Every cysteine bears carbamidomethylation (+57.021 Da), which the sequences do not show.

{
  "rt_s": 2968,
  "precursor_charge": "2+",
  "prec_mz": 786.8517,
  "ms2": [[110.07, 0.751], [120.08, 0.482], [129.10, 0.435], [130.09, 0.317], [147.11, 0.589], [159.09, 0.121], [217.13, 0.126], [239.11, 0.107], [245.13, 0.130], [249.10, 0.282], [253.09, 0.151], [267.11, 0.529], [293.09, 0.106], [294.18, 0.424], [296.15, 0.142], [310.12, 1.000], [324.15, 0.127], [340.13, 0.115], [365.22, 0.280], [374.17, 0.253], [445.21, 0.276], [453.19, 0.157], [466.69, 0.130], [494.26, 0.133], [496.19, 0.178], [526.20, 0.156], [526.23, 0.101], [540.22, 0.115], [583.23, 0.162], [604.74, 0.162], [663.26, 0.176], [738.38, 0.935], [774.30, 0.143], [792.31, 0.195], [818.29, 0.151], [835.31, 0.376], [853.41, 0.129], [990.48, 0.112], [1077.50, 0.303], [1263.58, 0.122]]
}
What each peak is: 147.11 -> y1; 294.18 -> y2; 365.22 -> y3; 494.26 -> y4; 738.38 -> y6; 853.41 -> y7; 990.48 -> y8; 1077.50 -> y9; 1263.58 -> y10; 310.12 -> b2; 496.19 -> b3; 583.23 -> b4; 835.31 -> b6; 466.69 -> b7++; 540.22 -> b8++; 604.74 -> b9++; 129.10 -> y1-H2O; 130.09 -> y1-NH3; 217.13 -> internal-PF-CO; 245.13 -> internal-PF; 253.09 -> internal-HD; 296.15 -> internal-HW-CO; 324.15 -> internal-HW; 340.13 -> internal-SHD; 374.17 -> internal-PFE; 445.21 -> internal-PFEA; 110.07 -> imm(H); 120.08 -> imm(F); 159.09 -> imm(W)
ID: [Carbamyl]-EHWSHDPFEAFK
Probability: 99%
Elemental formula: C73H93N19O21 | Calculated monoisotopic mass: 1571.6793 Da | Error: +6.0 ppm | Explained intensity: 80% | Bonds covered: 10 of 11 | Protein's organism: Homo sapiens | Neutral mass: 1571.689 Da | Stretches of unproven order: E1-H2

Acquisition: The specimen is from Homo sapiens. Sample details: clinical group: histologically normal; time: adult; material: kidney; extract: basic reversed-phase peptide fractionation; method: basic reversed-phase fractionation, LTQ Orbitrap Velos; fraction: 22. Proteins were cut into peptides with trypsin. The fragments were produced by HCD.